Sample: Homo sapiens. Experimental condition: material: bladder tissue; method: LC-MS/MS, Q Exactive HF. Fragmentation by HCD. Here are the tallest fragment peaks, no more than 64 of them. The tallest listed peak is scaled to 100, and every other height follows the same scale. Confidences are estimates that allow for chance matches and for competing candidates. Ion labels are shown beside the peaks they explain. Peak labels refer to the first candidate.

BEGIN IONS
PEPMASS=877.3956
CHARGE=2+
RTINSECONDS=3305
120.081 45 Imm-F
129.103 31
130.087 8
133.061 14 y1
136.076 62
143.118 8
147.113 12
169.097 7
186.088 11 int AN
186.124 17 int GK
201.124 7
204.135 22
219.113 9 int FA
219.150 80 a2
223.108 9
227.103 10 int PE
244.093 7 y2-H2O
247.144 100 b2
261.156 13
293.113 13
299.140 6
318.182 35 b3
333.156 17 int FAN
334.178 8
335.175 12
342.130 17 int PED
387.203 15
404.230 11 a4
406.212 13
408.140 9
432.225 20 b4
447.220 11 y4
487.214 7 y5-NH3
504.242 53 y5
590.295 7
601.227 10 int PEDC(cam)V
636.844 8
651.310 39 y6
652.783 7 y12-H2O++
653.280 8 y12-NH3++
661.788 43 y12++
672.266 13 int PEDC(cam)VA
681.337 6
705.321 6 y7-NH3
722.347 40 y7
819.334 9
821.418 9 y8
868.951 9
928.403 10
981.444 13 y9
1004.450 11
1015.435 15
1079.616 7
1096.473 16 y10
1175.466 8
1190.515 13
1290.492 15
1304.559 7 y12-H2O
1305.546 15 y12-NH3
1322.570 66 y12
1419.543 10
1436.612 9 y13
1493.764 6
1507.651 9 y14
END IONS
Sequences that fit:
#1 VFANPEDC(cam)VAFGKGEN	0.99
Molecular formula: C76H112N20O26S | Monoisotopic mass: 1752.7777 Da | Precursor mass error: -0.6 ppm | From protein: Microsomal glutathione S-transferase 1 (MGST1, P10620) | Order not shown by the fragments: V1-F2, P5-E6, K13-E15